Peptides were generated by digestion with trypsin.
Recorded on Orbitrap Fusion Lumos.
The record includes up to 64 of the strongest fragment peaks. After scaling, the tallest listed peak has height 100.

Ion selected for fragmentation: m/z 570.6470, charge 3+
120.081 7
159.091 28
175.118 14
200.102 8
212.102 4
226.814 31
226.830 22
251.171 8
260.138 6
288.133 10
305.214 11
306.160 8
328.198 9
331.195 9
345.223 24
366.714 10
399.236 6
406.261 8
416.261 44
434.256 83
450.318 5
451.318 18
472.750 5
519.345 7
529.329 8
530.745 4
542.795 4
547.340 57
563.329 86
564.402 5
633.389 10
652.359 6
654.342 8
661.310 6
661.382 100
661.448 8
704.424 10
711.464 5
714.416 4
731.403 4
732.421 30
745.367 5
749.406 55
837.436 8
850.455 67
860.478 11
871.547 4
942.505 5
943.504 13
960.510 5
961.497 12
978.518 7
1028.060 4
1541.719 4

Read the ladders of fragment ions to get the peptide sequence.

The 3+ precursor at m/z 570.6470 corresponds to a neutral mass of 1708.919 Da.

From the C-terminus, the y series, with water plus one proton (19.018) as its origin:
y1 175.118: +156.100 = R
y3 345.223: +170.105 = tentatively A + V, or G + L/I, order unknown
y4 416.261: +71.038 = A
y5 563.329: +147.068 = F
y6 749.406: +186.077 = W
y7 850.455: +101.049 = T
y8 978.518: +128.063 = Q
Intact peptide (MH+) less the final y ion: 731.41 = residues left unassigned

b series from the N-terminal end, starting value H+ (1.007):
b1 434.256: +433.249 = E with the terminal +304.21
b2 547.340: +113.084 = L/I
b3 661.382: +114.042 = N
b4 732.421: +71.039 = A
b5 860.478: +128.057 = Q

Result: [+304.2071]-ELNAQTWFA[gap 170.105]R, incomplete where a mass is shown. Mass does not tell L from I, so L stands for either.

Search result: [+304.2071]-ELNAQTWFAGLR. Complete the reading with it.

Gap 170.105 -> GL (170.106)
Total: 1708.922 Da calculated, 1708.919 Da from the precursor.

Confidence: 99%
Labelled peaks: 175.12 y1, 345.22 y3, 416.26 y4, 563.33 y5, 749.41 y6, 850.46 y7, 978.52 y8, 434.26 b1, 547.34 b2, 661.38 b3, 732.42 b4, 860.48 b5, 328.20 y3-NH3, 399.24 y4-NH3, 960.51 y8-H2O, 529.33 b2-H2O, 714.42 b4-H2O, 406.26 a1, 519.35 a2, 633.39 a3, 704.42 a4, 200.10 internal AQ, 260.14 internal TW-CO, 288.13 internal TW, 120.08 imm F, 159.09 imm W, 305.21 cleaved tag